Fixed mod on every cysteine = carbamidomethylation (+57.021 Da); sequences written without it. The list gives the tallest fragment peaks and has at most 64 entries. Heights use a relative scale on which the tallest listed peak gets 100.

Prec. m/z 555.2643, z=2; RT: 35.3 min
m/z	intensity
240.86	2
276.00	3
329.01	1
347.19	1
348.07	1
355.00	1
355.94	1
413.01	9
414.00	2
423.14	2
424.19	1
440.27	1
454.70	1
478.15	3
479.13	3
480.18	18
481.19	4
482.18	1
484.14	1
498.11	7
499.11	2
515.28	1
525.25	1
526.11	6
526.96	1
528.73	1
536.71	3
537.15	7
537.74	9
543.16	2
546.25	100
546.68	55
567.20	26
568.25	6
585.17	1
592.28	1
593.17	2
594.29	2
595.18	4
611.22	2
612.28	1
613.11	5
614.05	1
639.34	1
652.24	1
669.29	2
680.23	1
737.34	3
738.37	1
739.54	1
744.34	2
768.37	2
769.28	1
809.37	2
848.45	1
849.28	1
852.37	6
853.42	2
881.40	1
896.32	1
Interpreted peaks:
mz,ion
276.00,y2 +TR
480.18,y4 +GF
567.20,y5 +S
737.34,y7 +GL
852.37,y8 +D
413.01,b4-NH3
526.11,b5-NH3
613.11,b6-NH3
669.29,b7-H2O
546.25,p-H2O++
414.00,b4-NH3 13C
481.19,y4 13C
526.96,b5-NH3 13C
568.25,y5 13C
614.05,b6-NH3 13C
738.37,y7 13C
853.42,y8 13C
Candidates:
1) QEDGLSGFTR 99%
Modified residues: none
Elemental formula: C46H72N14O18
Error: -0.8 ppm
Backbone bonds with an ion: 5 of 9
Precursor neutral mass: 1108.514 Da
Residues the ladder does not order: Q1-E2, G4-L5, G7-F8, T9-R10

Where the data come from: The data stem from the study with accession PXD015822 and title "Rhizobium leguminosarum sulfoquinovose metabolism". The sample under study is from Rhizobium cf. leguminosarum. Cleavage enzyme: trypsin. The fragmentation method was CID, and the measurements were made on LTQ Orbitrap Elite. Fragment masses are of low resolution, good to about 0.5 m/z.